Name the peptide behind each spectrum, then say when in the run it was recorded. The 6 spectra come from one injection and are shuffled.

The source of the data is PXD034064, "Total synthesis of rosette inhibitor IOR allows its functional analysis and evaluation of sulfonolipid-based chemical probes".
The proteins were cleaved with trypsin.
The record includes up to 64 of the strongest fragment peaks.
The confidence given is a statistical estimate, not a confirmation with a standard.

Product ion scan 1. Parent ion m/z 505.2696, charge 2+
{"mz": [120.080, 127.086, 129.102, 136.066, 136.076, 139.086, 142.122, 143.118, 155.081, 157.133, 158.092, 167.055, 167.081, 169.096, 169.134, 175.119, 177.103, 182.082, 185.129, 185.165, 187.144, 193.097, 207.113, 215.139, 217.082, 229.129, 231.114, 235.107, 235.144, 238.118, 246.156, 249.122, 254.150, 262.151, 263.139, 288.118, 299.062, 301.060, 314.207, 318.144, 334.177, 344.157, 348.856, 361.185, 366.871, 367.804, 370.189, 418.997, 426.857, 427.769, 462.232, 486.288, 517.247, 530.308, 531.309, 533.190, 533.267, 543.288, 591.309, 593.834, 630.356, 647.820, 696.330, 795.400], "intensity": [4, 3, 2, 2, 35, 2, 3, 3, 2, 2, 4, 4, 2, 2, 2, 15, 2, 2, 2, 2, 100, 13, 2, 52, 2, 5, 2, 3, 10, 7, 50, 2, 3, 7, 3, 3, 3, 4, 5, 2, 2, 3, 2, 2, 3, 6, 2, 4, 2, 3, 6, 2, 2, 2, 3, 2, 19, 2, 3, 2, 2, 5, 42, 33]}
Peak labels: y1 (175.119); y2 (246.156); y3 (361.185); y4 (462.232); y5 (533.267); y6 (696.330); y7 (795.400); b2 (215.139); b3 (314.207); y1-17 (158.092); y2-17 (229.129); y3-17 (344.157); a2 (187.144); int(YA-28) (207.113); int(TD) (217.082); int(YA) (235.107); int(VY-28) (235.144); int(VY) (263.139); int(ATD) (288.118); int(VYA) (334.177); imm. Y (136.076)
Proposed peptide: TLVYATDAR (firm, 99%)
Retention time: 36.2 min

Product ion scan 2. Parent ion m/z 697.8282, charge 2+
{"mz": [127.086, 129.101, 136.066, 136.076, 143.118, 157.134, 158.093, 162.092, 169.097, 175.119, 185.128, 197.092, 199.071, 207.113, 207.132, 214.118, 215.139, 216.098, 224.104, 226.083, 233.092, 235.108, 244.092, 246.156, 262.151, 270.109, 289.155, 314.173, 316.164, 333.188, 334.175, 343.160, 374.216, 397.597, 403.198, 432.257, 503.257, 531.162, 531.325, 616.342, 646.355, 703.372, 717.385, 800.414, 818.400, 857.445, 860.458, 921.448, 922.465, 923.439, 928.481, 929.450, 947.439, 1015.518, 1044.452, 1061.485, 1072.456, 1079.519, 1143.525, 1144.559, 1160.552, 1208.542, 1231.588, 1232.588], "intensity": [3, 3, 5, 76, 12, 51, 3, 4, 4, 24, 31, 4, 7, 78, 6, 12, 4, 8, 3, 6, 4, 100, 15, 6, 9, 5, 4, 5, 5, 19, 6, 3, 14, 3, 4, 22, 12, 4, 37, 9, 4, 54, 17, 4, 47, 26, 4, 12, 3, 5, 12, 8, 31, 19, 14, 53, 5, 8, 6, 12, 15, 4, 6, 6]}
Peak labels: y1 (175.119); y2 (262.151); y3 (333.188); y4 (432.257); y5 (531.325); y6 (646.355); y7 (703.372); y8 (818.400); y9 (947.439); y10 (1061.485); y11 (1160.552); y12 (1231.588); b2 (235.108); b3 (334.175); y1-17 (158.093); y11-17 (1143.525); b3-18 (316.164); a2 (207.113); int(VN) (214.118); int(NE-28) (216.098); int(NE-18) (226.083); int(NE) (244.092); int(VNE) (343.160); imm. Y (136.076); y12 isotope (1232.588)
Proposed peptide: YAVNEDGDVVASR (firm, 99%)
Another precursor seems to contribute: ALESAGM[Oxidation]TLEQAR/2 at m/z 696.84, with b2 (185.128); y2 (246.156); b3 (314.173); y3 (374.216); y4 (503.257); y5 (616.342); y6 (717.385); y8 (921.448); y10 (1079.519)
Retention time: 41.2 min

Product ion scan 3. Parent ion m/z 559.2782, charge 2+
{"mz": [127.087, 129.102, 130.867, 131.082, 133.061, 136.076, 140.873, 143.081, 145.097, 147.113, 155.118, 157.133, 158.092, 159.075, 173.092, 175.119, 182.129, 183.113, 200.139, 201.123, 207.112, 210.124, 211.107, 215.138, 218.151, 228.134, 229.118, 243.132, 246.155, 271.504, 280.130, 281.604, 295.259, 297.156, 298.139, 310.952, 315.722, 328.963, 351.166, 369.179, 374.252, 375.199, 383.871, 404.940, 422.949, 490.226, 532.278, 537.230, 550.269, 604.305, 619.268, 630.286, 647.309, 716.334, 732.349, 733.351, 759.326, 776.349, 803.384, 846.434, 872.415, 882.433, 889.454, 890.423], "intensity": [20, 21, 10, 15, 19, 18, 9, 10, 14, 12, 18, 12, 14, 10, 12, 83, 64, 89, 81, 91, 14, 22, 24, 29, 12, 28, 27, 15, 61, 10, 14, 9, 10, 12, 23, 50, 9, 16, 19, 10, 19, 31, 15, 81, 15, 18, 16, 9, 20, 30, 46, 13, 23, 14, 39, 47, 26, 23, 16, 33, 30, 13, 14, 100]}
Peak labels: y1 (175.119); y2 (246.155); y3 (375.199); y4 (490.226); y5 (619.268); y6 (732.349); y7 (803.384); y8 (890.423); b2 (228.134); y1-17 (158.092); b2-18 (210.124); b2-17 (211.107); b3-18 (297.156); b3-17 (298.139); b4-17 (369.179); a2 (200.139); p-18^2+ (550.269)
Proposed peptide: QVSAIEDEAR (firm, 99%)
Retention time: 29.1 min

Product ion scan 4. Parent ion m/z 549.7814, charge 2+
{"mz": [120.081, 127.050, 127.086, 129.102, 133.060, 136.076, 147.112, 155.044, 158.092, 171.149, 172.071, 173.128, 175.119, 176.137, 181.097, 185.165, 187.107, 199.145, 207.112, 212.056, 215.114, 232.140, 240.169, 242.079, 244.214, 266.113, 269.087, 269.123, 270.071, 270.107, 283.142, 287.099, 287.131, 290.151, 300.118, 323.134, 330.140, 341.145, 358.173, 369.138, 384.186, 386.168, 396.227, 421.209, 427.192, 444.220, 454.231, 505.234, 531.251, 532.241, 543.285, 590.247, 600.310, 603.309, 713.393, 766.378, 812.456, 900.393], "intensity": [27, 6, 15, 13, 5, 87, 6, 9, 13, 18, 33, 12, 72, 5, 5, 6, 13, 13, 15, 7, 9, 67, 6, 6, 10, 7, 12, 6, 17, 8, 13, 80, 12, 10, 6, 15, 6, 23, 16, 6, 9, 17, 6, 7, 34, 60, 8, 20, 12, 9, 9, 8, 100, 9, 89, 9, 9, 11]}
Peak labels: y1 (175.119); y4 (444.220); y5 (543.285); y6 (600.310); y7 (713.393); y8 (812.456); b2 (172.071); b3 (287.099); b4 (386.168); y1-17 (158.092); y3-17 (330.140); y4-17 (427.192); b2-17 (155.044); b3-18 (269.087); b3-17 (270.071); b4-17 (369.138); a4 (358.173); int(PGD) (270.107)
Proposed peptide: GNDVIGVPGDR (firm, 99%)
Retention time: 43.8 min

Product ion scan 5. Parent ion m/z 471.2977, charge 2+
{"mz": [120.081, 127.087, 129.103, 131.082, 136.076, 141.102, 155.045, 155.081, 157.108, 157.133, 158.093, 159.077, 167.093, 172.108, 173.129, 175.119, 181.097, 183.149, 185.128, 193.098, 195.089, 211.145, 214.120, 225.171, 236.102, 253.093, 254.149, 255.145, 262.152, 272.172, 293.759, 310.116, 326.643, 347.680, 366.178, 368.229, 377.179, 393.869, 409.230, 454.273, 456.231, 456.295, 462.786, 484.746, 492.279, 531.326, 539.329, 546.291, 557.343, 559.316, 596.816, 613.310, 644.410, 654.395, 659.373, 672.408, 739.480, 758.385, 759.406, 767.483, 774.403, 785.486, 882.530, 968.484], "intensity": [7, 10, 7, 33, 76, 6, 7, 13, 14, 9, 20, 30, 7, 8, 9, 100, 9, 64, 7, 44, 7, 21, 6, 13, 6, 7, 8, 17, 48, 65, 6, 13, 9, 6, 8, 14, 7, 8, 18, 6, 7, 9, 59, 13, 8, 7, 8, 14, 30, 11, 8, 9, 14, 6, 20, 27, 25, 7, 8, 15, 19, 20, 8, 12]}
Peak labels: y1 (175.119); y5 (559.316); y6 (672.408); y7 (785.486); b5 (557.343); b6 (654.395); b7 (767.483); y1-18 (157.108); y1-17 (158.093); y3-17 (368.229); y4-18 (454.273); b5-18 (539.329); a7 (739.480); p-17^2+ (462.786)
Proposed peptide: RLLSSPLR (firm, 99%)
Retention time: 35.8 min

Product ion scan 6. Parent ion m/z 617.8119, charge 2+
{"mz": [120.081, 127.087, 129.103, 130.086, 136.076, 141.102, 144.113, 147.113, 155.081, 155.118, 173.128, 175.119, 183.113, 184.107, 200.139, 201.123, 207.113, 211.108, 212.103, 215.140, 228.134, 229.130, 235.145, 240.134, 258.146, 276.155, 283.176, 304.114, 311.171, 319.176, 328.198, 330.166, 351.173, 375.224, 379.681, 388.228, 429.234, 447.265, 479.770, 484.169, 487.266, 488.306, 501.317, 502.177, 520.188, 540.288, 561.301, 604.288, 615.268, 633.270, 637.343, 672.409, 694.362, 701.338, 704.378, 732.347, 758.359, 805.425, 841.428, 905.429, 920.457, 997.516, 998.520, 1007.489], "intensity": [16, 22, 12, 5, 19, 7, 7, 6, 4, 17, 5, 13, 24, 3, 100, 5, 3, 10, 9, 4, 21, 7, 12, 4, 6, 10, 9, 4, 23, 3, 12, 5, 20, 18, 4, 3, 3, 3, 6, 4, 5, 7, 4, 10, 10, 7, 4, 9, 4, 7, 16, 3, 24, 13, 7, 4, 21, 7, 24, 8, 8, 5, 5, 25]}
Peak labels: y1 (147.113); y2 (276.155); y3 (375.224); y4 (488.306); y6 (704.378); y7 (805.425); y8 (920.457); y9 (1007.489); b2 (228.134); y1-18 (129.103); y1-17 (130.086); y2-18 (258.146); b2-17 (211.108); a2 (200.139); int(SDT) (304.114); int(SEI) (330.166); int(SEIV) (429.234)
Proposed peptide: NLSDTSEIVEK (firm, 99%)
Retention time: 41.5 min